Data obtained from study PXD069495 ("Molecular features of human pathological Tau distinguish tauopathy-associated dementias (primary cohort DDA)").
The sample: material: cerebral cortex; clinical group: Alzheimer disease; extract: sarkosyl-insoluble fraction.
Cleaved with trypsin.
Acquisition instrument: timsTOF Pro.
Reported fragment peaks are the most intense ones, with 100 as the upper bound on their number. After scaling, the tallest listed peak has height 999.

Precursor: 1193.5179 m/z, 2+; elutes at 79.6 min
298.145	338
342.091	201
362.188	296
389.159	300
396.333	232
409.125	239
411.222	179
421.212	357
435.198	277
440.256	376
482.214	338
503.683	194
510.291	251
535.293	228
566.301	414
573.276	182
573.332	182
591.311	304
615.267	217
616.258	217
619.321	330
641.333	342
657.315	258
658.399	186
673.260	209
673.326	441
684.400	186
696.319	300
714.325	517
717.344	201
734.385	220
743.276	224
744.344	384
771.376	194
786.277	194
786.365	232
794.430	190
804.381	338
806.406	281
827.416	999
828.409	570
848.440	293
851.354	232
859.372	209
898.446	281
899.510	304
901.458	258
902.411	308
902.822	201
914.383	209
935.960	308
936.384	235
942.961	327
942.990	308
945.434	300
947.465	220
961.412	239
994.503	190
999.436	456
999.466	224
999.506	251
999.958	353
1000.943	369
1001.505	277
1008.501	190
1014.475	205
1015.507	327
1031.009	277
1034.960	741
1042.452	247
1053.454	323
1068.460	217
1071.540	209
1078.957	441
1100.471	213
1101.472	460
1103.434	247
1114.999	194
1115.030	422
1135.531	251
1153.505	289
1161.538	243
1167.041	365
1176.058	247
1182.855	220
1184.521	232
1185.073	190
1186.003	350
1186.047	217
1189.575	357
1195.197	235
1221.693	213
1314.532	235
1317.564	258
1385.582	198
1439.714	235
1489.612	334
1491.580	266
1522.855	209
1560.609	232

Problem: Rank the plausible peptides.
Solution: WMAPEVIAC[+71.0371]DENPDATYDFK (very high)

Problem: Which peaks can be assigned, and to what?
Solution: 673.326 (y5), 744.344 (y6 +A), 859.372 (y7 +D), 1314.532 (y11), 999.436 (y17++), 1034.960 (y18++ +A), 1100.471 (y19++ +M), 389.159 (b3 +WMA), 615.267 (b5 +PE), 714.325 (b6 +V), 827.416 (b7 +I), 898.446 (b8 +A), 1053.454 (y9-NH3), 696.319 (b6-H2O), 1184.521 (precursor-H2O++), 510.291 (int. PEVIA)

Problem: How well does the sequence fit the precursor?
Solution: Theoretical m/z 1193.5219; mass error -3.4 ppm.

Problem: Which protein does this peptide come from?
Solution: TRAF2 and NCK-interacting protein kinase (TNIK, Q9UKE5), residues 194 to 213.

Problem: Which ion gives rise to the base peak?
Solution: m/z 827.416 = b7; the first 7 residues (WMAPEVI), charge 1+.